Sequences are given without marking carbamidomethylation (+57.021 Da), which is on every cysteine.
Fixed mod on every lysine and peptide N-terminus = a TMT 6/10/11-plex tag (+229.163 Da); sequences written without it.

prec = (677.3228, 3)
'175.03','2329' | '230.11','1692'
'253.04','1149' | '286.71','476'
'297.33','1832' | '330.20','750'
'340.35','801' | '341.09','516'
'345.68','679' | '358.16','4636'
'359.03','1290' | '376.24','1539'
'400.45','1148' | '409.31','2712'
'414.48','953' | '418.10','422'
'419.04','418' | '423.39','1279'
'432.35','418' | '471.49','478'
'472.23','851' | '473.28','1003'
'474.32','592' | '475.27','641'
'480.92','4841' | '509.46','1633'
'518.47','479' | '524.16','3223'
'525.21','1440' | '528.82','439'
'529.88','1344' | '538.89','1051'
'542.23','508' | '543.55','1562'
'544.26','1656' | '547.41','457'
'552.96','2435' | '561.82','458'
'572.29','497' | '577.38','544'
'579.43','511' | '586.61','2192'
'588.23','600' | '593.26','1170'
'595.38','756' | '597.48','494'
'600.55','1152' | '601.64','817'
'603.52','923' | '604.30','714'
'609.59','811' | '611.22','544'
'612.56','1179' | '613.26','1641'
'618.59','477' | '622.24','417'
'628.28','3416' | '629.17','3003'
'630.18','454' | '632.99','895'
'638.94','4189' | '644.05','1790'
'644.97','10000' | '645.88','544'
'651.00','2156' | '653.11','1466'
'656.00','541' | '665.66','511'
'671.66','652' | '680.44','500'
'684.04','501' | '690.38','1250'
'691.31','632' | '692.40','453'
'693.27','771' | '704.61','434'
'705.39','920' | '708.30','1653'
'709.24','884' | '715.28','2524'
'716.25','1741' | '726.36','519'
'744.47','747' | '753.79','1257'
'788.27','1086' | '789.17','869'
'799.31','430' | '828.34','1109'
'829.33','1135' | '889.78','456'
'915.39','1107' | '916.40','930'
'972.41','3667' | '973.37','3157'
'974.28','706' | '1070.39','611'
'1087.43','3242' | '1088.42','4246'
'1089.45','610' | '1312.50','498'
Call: QPSPS[Phospho]HDGSLSPLQDR (confidence 0.60); alternatively QPS[Phospho]PSHDGSLSPLQDR (confidence 0.40)
The site of the modification is ambiguous.
Protein match: Protein phosphatase 1 regulatory subunit 14A (PPP1R14A, Q96A00)
Residues: 126-141
Measured neutral mass: 2028.947 Da
Marked peaks for the leading candidate:
175.03  y1
418.10  y3
628.28  y5
715.28  y6
828.34  y7
915.39  y8
972.41  y9
1087.43  y10
544.26  y10^2
613.26  y11^2
358.16  b1
542.23  b3
472.23  b6^2
529.88  b7^2
1070.39  y10-NH3
524.16  b3-H2O
622.24  b4-NH3
708.30  b5-H3PO4
423.39  b6-H3PO4^2
480.92  b7-H3PO4^2
509.46  b8-H3PO4^2
552.96  b9-H3PO4^2
330.20  a1
788.27  y14^2 or b5-H2O
644.97  precursor-H3PO4^3
359.03  b1 13C
709.24  b5-H3PO4 13C

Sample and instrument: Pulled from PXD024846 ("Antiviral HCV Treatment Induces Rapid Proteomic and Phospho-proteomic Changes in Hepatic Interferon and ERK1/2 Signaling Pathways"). The sample was prepared from Homo sapiens. Sample conditions: material: liver biopsy; clinical group: chronic hepatitis C virus infection; treatment: before and after direct-acting antiviral therapy mixed in TMT plex. Spectra from Orbitrap Fusion. Fragment m/z values are accurate only to about 0.5.